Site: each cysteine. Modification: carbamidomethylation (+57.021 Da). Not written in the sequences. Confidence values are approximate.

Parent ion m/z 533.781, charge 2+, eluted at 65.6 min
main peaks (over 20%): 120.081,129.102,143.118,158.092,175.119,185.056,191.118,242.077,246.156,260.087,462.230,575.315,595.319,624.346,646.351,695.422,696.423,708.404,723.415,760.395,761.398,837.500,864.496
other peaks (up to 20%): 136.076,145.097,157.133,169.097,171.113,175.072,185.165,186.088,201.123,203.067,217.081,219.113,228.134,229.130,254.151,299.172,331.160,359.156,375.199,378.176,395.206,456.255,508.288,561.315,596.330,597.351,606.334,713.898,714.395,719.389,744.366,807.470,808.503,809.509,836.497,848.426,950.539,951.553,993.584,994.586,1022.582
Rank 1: DSGVISLGYR, 99%
Mods: none | Elemental formula: C46H75N13O16 | Monoisotopic mass: 1065.5455 Da | Bonds covered: 7 of 9 | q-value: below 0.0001 | Taxon: Cupriavidus metallidurans | Observed mass: 1065.547 Da | Order not fixed by the main ion series: D1-S2, G8-Y9
Explained peaks: {"136.08": "Y immonium", "158.09": "y1-NH3+", "175.07": "a2+", "175.12": "y1+", "185.06": "b2-H2O+", "203.07": "b2+", "242.08": "b3-H2O+", "260.09": "b3+", "331.16": "a4+", "359.16": "b4+", "378.18": "y3-NH3+", "395.21": "y3+", "508.29": "y4+", "595.32": "y5+", "708.40": "y6+", "807.47": "y7+", "864.50": "y8+"}
Probable co-eluting peptide: AVERPAVINAISEAR (3+), giving b2+ 171.11, y2+ 246.16, y3+ 375.20, b4+ 456.26, y4+ 462.23, y5+ 575.32, b6+ 624.35, y6+ 646.35, b7+ 723.42, y7+ 760.40, b8+ 836.50, b9+ 950.54

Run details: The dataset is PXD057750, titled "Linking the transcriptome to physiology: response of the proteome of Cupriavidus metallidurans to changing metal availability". organism=Cupriavidus metallidurans CH34. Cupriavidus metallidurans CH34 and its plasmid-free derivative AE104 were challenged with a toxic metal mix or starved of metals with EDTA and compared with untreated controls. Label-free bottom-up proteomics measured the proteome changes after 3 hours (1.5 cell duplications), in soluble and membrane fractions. Experimental condition: medium: Tris-buffered mineral salt medium with sodium gluconate. Enzyme used for proteolysis: trypsin. Which instrument and fragmentation? Orbitrap Exploris 480 and HCD.